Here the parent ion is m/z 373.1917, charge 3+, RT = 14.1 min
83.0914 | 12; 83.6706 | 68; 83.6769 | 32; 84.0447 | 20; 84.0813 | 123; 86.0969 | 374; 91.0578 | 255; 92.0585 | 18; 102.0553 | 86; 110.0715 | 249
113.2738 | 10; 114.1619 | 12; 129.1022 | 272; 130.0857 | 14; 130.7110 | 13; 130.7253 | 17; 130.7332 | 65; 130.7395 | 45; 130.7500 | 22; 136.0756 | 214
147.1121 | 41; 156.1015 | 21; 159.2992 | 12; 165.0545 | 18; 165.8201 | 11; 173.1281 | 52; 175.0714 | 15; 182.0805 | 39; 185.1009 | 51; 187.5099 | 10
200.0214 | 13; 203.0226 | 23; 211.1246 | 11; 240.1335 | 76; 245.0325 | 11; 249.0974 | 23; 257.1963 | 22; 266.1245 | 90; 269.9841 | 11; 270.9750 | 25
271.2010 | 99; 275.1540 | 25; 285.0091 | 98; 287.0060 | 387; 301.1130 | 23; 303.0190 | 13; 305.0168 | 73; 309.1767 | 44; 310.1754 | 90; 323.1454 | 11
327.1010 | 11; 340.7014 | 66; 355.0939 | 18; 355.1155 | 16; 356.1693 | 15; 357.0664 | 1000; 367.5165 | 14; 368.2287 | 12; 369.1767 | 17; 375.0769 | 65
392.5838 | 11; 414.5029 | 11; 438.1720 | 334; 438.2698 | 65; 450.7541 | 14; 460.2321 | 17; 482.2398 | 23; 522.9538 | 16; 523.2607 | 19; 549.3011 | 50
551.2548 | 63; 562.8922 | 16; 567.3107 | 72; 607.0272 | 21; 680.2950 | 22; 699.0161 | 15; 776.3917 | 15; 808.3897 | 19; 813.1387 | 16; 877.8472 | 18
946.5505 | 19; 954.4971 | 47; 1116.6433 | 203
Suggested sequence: HQGDIEKKY - 99%
Mods: none
Theoretical neutral mass: 1116.5564 Da
Error: -2.8 ppm
Matched intensity: 38%
Bonds covered: 7 of 8
Measured neutral mass: 1116.553 Da
Residues whose order the peaks leave open: H1-Q2
What each peak is:
182.0805  y1 +Y
310.1754  y2 +K
438.2698  y3 +K
567.3107  y4 +E
340.7014  y5 2+ +I
266.1245  b2 +HQ
323.1454  b3 +G
438.1720  b4 +D
551.2548  b5 +I
680.2950  b6 +E
808.3897  b7 +K
211.1246  y3-NH3 2+
549.3011  y4-H2O
275.1540  y4-H2O 2+
482.2398  y8-NH3 2+
249.0974  b2-NH3
460.2321  b8-NH3 2+
523.2607  a5
367.5165  parent-NH3 3+
301.1130  internal QGD
84.0447  immonium E-H2O
84.0813  immonium K-NH3
86.0969  immonium L/I
102.0553  immonium E
110.0715  immonium H
136.0756  immonium Y

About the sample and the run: Sample: Homo sapiens. The sample: material: leukemic blasts; clinical group: acute myeloid leukemia; extract: MHC class I peptides. Digestion protocol: none (no protease). Acquired on Q Exactive HF.